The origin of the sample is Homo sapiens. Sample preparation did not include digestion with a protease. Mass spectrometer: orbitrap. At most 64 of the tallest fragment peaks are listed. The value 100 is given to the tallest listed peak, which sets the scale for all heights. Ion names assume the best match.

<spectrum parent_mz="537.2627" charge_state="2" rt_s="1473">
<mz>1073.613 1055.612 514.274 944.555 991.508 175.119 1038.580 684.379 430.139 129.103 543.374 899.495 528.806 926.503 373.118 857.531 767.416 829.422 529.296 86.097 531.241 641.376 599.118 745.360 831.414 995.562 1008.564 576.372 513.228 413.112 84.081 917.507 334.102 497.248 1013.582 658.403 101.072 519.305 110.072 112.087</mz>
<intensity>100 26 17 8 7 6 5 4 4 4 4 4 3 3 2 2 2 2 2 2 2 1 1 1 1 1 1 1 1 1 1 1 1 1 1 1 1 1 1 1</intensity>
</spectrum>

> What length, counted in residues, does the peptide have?
Length: 9 residues.

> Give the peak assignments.
y4+ = 514.274, y1+ = 175.119, y6+ = 684.379, b4-NH3+ = 430.139, b3-NH3+ = 373.118, y7-CH4SO+ = 767.416, imm. L/I = 86.097, y7+ = 831.414, y4-NH3+ = 497.248, a1+ = 101.072, imm. R-NH3 = 112.087

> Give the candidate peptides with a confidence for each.
QNM(+15.99)GLPQNR
Certainty: firm, 99%
Not ruled out: n/a

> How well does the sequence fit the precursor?
Since the calculated m/z is 537.2615, the error works out to +2.3 ppm.

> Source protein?
UDP-N-acetylglucosamine--peptide N-acetylglucosaminyltransferase 110 kDa subunit (OGT, O15294), residues 891 to 899.

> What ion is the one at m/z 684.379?
The annotation at m/z 684.379 is y6+, which stands for the last 6 residues (GLPQNR), charge 1+.